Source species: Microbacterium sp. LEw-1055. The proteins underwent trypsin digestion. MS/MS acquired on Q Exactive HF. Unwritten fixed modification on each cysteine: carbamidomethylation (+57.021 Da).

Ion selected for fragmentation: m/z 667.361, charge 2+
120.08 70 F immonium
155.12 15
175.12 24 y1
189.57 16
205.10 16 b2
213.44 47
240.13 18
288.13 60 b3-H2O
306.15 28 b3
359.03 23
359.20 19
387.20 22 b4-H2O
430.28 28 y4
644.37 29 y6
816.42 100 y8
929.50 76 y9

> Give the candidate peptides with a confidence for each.
FGTVIGDVDALAR, probability 0.99

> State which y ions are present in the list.
y1, y4, y6, y8 and y9.

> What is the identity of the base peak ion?
m/z 816.42 is assigned as y8, that is, the last 8 residues (GDVDALAR), charge 1+.